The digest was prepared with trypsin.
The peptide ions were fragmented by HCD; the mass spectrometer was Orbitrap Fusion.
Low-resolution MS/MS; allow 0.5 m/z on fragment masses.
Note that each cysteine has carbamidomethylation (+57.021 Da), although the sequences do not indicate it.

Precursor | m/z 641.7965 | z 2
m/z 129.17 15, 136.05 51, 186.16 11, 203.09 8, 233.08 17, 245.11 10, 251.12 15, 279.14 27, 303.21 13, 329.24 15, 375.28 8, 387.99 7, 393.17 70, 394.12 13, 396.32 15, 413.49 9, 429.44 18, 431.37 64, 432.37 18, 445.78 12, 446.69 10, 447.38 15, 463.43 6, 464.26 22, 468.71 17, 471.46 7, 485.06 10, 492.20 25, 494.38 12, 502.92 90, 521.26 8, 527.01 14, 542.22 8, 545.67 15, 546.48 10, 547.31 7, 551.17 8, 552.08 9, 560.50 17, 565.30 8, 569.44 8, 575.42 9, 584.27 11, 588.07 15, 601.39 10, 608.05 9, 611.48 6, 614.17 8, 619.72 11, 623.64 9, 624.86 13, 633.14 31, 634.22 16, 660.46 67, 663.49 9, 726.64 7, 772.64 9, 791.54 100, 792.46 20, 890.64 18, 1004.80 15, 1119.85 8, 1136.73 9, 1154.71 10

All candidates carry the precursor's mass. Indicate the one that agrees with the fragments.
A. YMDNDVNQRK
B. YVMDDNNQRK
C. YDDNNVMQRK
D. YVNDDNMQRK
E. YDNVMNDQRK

Choose E, YDNVMNDQRK.

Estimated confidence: high
Peak annotations: y_2 303.21, y_3 431.37, y_5 660.46, y_6 791.54, y_6²⁺ 396.32, y_7 890.64, y_7²⁺ 445.78, y_8 1004.80, y_8²⁺ 502.92, b_2 279.14, b_3 393.17, b_4 492.20, b_9 1136.73, y_1-H2O 129.17, y_3-H2O 413.49, b_3-H2O 375.28, a_2 251.12, a_4 464.26, p-H2O²⁺ 633.14, b_3 M+1 394.12, y_3 M+1 432.37, y_6 M+1 792.46